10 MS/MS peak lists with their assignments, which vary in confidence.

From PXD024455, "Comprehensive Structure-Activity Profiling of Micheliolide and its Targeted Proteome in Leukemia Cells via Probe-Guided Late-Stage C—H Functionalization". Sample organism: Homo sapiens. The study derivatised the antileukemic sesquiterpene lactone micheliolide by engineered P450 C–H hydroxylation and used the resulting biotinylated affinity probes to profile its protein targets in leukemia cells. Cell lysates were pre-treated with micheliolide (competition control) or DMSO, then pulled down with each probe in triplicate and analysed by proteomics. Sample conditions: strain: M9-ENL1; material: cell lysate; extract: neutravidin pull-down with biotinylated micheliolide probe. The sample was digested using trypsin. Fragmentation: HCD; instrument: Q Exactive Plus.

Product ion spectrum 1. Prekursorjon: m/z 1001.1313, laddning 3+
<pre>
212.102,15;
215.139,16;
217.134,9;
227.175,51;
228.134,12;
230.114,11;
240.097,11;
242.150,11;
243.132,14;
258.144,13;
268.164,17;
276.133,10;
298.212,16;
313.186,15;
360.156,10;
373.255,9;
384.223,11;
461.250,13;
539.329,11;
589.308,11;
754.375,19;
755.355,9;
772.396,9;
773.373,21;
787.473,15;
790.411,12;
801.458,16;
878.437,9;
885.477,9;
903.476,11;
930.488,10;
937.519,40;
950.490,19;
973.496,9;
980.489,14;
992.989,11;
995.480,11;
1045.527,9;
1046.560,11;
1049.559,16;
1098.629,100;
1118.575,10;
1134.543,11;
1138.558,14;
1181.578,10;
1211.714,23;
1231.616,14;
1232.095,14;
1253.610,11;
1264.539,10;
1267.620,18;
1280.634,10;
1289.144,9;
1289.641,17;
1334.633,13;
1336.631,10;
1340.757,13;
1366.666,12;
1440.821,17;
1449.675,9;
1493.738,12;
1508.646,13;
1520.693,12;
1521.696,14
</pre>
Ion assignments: 461.250 is y3 +WQK; 589.308 is y5 +GA; 1264.539 is y10; 1508.646 is y12 +PF; 754.375 is b6; 950.490 is b8 +PV; 1049.559 is b9 +V; 1493.738 is b13; 258.144 is y2-NH3; 1118.575 is b10-H2O
Potential peptides:
1. SFIKDYPVVSIEDPFDQDDW(ox)GAWQK	long shot

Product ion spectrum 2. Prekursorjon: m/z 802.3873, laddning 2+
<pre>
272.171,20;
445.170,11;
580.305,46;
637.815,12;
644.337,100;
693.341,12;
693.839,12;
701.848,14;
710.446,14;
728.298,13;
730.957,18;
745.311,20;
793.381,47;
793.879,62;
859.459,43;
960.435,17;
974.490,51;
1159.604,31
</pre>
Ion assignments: 272.171 is y2 +PR; 644.337 is y6; 859.459 is y8 +SK; 974.490 is y9 +D; 1159.604 is y11 +GK; 580.305 is y11++; 637.815 is y12++ +N(deam); 701.848 is y13++ +Q; 445.170 is b4; 745.311 is b7 +GKD; 960.435 is b9 +SK; 693.341 is y13-NH3++; 793.381 is p-H2O++; 793.879 is p-NH3++; 693.839 is y13-NH3++ isotope
Potential peptides:
1. SNQN(deam)GKDSKPSSTPR	very likely
Mods: deamidation on N4
Monoisotopic mass: 1602.7598 Da
Bonds covered: 7 of 14

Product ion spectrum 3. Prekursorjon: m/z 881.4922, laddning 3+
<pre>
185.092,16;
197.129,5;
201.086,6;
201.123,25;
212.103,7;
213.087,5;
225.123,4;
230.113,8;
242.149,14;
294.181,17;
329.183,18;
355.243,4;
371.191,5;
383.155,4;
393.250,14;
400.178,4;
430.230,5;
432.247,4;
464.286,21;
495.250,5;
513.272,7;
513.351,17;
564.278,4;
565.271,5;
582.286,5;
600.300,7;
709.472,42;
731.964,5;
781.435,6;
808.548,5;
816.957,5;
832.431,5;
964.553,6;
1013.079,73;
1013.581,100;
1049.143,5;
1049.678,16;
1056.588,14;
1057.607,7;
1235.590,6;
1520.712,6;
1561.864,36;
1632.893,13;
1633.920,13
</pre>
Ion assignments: 513.351 is y4; 709.472 is y6 +PV; 355.243 is y6++; 808.548 is y7 +V; 1049.678 is y10 +GLA; 1561.864 is y15; 781.435 is y15++; 1632.893 is y16 +A; 816.957 is y16++; 964.553 is y19++ +PVV; 1013.079 is y20++ +P; 1056.588 is y21++ +S; 201.123 is b2 +SL; 329.183 is b3 +Q; 430.230 is b4 +T; 513.272 is b5-H2O; 600.300 is b6-H2O; 185.092 is internal-SP; 197.129 is internal-PV; 212.103 is internal-QT-H2O; 230.113 is internal-QT; 242.149 is internal-LQ; 294.181 is internal-PPV; 393.250 is internal-PPVV; 464.286 is internal-PPVVA; 1013.581 is y20++ isotope
Potential peptides:
1. SLQTTSPPVVAPGNEN(deam)GLAVPVPLRK	likely
2. SLQTTSPPVVAPGN(deam)ENGLAVPVPLRK	long shot

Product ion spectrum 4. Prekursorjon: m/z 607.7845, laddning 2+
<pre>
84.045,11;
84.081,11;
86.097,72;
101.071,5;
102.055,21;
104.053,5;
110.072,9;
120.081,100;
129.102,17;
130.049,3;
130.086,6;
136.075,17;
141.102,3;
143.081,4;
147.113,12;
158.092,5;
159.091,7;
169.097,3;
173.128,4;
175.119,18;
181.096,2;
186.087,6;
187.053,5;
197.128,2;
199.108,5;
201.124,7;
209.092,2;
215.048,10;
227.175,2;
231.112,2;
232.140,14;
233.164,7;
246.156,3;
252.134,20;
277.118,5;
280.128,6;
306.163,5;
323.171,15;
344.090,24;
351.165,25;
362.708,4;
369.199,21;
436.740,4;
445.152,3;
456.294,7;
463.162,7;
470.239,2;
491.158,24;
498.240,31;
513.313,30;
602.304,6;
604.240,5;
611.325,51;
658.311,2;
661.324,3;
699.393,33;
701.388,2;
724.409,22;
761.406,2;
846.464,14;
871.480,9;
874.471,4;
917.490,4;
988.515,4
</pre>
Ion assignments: 175.119 is y1 +R; 232.140 is y2 +G; 369.199 is y3 +H; 498.240 is y4 +E; 611.325 is y5 +L; 306.163 is y5++; 724.409 is y6 +I; 362.708 is y6++; 871.480 is y7 +F; 215.048 is b2 +C(pyrocam)A; 344.090 is b3 +E; 491.158 is b4 +F; 604.240 is b5 +I; 158.092 is y1-NH3; 187.053 is a2; 463.162 is a4; 227.175 is internal-IL; 277.118 is internal-EF; 84.045 is immonium E-H2O; 86.097 is immonium L/I; 102.055 is immonium E; 110.072 is immonium H; 120.081 is immonium F
Potential peptides:
1. C(pyrocam)AEFILEHGR	likely

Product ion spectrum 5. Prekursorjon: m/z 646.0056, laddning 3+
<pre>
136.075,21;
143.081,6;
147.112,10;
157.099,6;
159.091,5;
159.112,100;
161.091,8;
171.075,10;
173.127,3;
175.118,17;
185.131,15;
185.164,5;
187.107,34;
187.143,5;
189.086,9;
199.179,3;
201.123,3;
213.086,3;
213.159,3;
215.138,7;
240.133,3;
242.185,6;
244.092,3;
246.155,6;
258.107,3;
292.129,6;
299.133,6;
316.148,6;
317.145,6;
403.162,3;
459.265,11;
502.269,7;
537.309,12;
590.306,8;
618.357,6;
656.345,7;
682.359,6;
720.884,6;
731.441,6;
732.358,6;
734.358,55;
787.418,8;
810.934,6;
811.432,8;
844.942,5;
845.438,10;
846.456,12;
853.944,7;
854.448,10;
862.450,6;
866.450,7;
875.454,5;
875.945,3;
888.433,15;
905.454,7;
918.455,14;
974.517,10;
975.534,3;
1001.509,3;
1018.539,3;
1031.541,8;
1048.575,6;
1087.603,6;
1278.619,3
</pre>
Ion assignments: 175.118 is y1 +R; 246.155 is y2 +A; 459.265 is y4 +NV; 590.306 is y5 +M; 734.358 is y7 +SG; 905.454 is y8 +K(carb); 1018.539 is y9 +I; 1278.619 is y11 +EM; 810.934 is y14++ +TLK; 875.454 is y15++ +E; 187.107 is b2 +SV; 316.148 is b3 +E; 787.418 is b7; 918.455 is b8 +M; 1031.541 is b9 +I; 888.433 is y8-NH3; 1001.509 is y9-NH3; 866.450 is y15-H2O++; 159.112 is a2; 187.143 is internal-TL-CO; 215.138 is internal-TL; 242.185 is internal-LK; 502.269 is internal-LKEM; 811.432 is y14++ isotope
Potential peptides:
1. SVETLKEMIK(carb)SGMNVAR	very likely
Mods: carbamylation on K10
Monoisotopic mass: 1934.9918 Da
Bonds covered: 11 of 16

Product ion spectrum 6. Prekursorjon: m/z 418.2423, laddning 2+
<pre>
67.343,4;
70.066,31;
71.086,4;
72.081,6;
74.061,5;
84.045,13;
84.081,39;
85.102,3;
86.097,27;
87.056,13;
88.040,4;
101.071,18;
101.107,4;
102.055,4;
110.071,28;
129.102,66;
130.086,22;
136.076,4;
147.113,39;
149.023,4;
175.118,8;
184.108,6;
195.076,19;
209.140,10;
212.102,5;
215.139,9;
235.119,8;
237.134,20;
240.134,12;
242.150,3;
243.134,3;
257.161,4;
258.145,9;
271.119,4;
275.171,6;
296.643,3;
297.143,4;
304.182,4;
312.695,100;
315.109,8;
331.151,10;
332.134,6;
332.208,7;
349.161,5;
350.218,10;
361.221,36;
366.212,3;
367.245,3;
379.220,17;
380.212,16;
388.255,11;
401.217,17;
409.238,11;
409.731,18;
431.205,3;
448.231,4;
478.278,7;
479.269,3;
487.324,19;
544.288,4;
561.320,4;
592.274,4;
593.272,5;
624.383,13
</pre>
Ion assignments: 147.113 is y1 +K; 275.171 is y2 +Q; 388.255 is y3 +L; 487.324 is y4 +V; 624.383 is y5 +H; 312.695 is y5++; 212.102 is b2 +PN; 349.161 is b3 +H; 448.231 is b4 +V; 561.320 is b5 +L; 129.102 is y1-H2O; 130.086 is y1-NH3; 257.161 is y2-H2O; 258.145 is y2-NH3; 304.182 is y5-NH3++; 195.076 is b2-NH3; 331.151 is b3-H2O; 332.134 is b3-NH3; 431.205 is b4-NH3; 544.288 is b5-NH3; 184.108 is a2; 409.238 is p-H2O++; 409.731 is p-NH3++; 209.140 is internal-HV-CO; 237.134 is internal-HV; 242.150 is internal-LQ; 350.218 is internal-HVL; 478.278 is internal-HVLQ; 70.066 is immonium P; 72.081 is immonium V; 84.045 is immonium Q-NH3; 84.081 is immonium K-NH3; 86.097 is immonium L/I; 87.056 is immonium N; 101.071 is immonium Q; 101.107 is immonium K; 110.071 is immonium H
Potential peptides:
1. PNHVLQK	very likely
Mods: none
Monoisotopic mass: 834.4712 Da
Bonds covered: 5 of 6

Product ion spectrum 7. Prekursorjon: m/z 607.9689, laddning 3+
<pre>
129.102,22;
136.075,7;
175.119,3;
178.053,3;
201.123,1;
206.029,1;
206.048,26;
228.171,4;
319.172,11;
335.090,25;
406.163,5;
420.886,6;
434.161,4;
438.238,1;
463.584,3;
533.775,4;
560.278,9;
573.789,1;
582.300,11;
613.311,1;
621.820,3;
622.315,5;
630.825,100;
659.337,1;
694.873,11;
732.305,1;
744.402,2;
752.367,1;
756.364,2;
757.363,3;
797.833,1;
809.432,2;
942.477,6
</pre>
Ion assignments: nothing assigned
Potential peptides: unidentified

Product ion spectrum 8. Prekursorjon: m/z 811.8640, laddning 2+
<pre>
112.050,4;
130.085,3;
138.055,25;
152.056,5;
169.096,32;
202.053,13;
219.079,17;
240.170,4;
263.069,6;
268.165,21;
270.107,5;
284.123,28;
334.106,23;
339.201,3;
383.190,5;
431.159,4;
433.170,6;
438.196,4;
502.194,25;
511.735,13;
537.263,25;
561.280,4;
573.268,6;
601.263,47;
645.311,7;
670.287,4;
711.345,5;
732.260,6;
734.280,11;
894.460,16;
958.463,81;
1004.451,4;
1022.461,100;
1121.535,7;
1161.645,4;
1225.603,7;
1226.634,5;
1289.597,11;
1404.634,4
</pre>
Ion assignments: 1022.461 is y9; 511.735 is y9++; 1121.535 is y10 +V; 645.311 is y12++ +PA; 1404.634 is y13 +D; 219.079 is b2 +AM(ox); 334.106 is b3 +D; 431.159 is b4 +P; 502.194 is b5 +A; 601.263 is b6 +V; 130.085 is y1-NH3; 1004.451 is y9-H2O; 270.107 is b3-CH4SO; 438.196 is b5-CH4SO; 537.263 is b6-CH4SO; 573.268 is a6; 169.096 is internal-PA; 263.069 is internal-M(ox)D; 268.165 is internal-PAV; 284.123 is internal-DPA; 383.190 is internal-DPAV; 734.280 is internal-PNMM(diox)ID
Potential peptides:
1. AM(ox)DPAVPNMM(diox)IDAAK	long shot
2. AM(ox)DPAVPNM(diox)MIDAAK	long shot

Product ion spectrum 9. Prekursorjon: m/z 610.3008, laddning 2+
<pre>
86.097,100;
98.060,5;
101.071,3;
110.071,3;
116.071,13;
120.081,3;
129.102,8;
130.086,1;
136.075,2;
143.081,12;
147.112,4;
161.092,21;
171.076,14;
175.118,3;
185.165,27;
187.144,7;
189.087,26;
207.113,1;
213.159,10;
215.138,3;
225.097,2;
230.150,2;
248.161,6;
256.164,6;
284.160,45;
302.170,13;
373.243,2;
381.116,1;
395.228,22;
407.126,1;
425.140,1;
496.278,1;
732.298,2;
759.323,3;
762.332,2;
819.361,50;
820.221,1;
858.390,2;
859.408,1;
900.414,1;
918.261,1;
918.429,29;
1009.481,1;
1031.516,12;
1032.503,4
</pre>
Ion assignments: 175.118 is y1 +R; 918.429 is y7; 1031.516 is y8 +L; 189.087 is b2 +TS; 302.170 is b3 +L; 859.408 is b8; 900.414 is y7-H2O; 171.076 is b2-H2O; 284.160 is b3-H2O; 161.092 is a2; 86.097 is immonium L/I
Potential peptides:
1. TSLDEALQ(deam)WR	long shot

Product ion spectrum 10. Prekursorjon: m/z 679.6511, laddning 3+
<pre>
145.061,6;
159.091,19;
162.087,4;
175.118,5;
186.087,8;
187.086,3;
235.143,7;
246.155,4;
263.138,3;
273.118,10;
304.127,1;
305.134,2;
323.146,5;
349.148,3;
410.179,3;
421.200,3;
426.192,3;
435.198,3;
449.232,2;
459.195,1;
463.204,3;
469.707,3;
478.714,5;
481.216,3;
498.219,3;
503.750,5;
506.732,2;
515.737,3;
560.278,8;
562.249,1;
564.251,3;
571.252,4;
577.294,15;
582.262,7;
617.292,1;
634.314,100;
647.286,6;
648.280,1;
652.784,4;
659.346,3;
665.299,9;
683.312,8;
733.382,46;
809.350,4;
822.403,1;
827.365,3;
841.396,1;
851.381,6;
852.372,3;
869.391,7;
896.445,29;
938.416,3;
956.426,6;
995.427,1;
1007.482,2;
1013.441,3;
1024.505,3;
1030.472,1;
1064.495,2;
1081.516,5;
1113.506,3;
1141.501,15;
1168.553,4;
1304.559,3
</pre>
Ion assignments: nothing assigned
Potential peptides: unidentified